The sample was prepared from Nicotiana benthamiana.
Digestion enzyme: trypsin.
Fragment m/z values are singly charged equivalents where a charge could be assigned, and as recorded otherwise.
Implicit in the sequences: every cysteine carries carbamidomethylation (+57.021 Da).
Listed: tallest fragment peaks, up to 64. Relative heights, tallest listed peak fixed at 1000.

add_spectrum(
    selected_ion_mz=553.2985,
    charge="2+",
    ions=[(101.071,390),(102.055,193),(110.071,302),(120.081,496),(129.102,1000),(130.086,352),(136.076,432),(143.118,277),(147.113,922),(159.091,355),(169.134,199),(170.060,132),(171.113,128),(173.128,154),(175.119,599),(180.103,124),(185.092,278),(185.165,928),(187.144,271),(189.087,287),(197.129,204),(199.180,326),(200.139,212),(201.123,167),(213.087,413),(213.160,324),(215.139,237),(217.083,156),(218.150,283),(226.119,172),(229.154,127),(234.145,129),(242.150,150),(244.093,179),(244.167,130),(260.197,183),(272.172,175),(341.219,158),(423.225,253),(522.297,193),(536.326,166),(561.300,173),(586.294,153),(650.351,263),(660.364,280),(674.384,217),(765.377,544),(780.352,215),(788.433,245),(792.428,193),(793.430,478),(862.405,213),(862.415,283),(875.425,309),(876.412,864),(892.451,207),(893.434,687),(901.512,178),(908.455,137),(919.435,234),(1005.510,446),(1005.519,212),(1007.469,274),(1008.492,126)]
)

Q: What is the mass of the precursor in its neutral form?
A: With 1.00728 as the proton mass, (m/z − 1.00728) × 2 = 1104.582 Da.

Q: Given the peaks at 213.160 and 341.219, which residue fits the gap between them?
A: The residue mass of glutamine (Q) is 128.059, which matches the gap of 128.059.

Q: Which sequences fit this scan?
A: VLQDGAVFEK (confidence 0.99)

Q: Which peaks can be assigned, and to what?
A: 101.071 is immonium Q, 102.055 is immonium E, 120.081 is immonium F, 129.102 is y1-H2O, 130.086 is y1-NH3, 147.113 is y1, 185.165 is a2, 213.160 is b2, 244.093 is int. DGA, 341.219 is b3, 423.225 is y3, 522.297 is y4, 650.351 is y6, 765.377 is y7, 875.425 is y8-H2O, 876.412 is y8-NH3, 893.434 is y8

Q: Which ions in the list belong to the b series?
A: b2 and b3.